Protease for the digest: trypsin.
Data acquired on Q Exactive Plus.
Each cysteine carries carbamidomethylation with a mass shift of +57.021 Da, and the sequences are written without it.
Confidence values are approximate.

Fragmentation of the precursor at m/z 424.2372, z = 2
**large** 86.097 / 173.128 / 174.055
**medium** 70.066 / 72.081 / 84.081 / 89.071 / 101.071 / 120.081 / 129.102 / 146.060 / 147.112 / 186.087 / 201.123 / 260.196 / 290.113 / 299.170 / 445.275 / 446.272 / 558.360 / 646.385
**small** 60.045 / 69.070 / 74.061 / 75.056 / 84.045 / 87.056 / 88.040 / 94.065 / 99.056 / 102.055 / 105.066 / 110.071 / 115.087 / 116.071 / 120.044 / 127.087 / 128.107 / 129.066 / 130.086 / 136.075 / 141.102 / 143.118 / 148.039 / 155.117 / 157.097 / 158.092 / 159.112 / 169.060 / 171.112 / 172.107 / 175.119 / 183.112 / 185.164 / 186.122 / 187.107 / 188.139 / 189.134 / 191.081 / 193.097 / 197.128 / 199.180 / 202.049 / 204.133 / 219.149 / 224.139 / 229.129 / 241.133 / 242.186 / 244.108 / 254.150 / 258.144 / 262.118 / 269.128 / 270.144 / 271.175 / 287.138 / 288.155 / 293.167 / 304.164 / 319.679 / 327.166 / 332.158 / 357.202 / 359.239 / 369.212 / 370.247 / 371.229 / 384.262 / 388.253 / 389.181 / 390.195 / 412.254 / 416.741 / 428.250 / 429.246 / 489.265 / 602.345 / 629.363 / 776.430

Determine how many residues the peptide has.
Residue count: 7.

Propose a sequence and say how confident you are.
AW[+31.9898]IGQLK
Reliability: probable, 90%
Runners-up: nothing close

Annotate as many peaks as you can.
147.112 y1; 260.196 y2; 388.253 y3; 445.275 y4; 558.360 y5; 776.430 y6; 290.113 b2; 129.102 y1-H2O; 130.086 y1-NH3; 242.186 y2-H2O; 371.229 y3-NH3; 428.250 y4-NH3; 262.118 a2; 299.170 int(IGQ); 389.181 int(W[+31.9898]IG); 412.254 int(IGQL); 84.045 imm Q-NH3; 84.081 imm K-NH3; 86.097 imm L/I; 101.071 imm Q

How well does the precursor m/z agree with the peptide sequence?
From the calculated m/z, 424.2373, an error of -0.1 ppm follows.

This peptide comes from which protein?
Flavodoxin-like domain-containing protein (PTTT1_LOCUS35102, A0A8J9X989), residues 196 to 202.

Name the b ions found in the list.
b2.

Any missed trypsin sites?
It has none.